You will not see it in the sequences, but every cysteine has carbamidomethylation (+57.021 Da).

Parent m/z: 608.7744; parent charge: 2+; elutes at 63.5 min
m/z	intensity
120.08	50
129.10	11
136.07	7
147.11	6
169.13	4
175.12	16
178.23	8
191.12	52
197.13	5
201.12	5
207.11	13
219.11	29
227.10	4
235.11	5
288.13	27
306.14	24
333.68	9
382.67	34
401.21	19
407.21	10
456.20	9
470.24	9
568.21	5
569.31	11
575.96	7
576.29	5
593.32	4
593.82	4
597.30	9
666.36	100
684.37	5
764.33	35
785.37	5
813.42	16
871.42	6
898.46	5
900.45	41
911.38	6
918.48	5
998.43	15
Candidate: AFSFPVS(+79.97)PER
Estimated probability: 0.99
Competing matches: none
Calculated monoisotopic mass: 1215.5325 Da
Error: +1.4 ppm
Intensity explained: 83%
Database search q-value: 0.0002
From protein: Dapper homolog 3 (Dact3, Q0PHV7)
Observed mass: 1215.534 Da
Order not fixed by the main ion series: A1-F2, P5-V6, P8-E9
Peak assignments: {"y6-H3PO4+": 666.36, "a2+": 191.12, "F immonium": 120.08, "y8-H3PO4+": 900.45, "y6+": 764.33, "y6++": 382.67, "b2+": 219.11, "b3-H2O+": 288.13, "b3+": 306.14, "y3+": 401.21, "y1+": 175.12, "y7-H3PO4+": 813.42, "y8+": 998.43, "int. FS-CO": 207.11, "y5-H3PO4+": 569.31, "y7++": 456.20, "y6-H3PO4++": 333.68, "y4-H3PO4+": 470.24, "y4+": 568.21, "int. PV": 197.13, "int. FS": 235.11, "int. PV-CO": 169.13, "int. PE": 227.10}

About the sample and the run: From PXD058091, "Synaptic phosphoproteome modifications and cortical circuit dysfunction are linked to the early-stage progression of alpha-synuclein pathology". Sample source (organism): Mus musculus. Conditions of this sample: strain: C57; material: sensorimotor cortex homogenate; treatment: alpha-synuclein preformed fibrils; time: 3 months post-injection; extract: phosphopeptide enrichment (PolyMAC). Cleaved with trypsin. Fragment spectra were generated by HCD and measured on Orbitrap Fusion Lumos.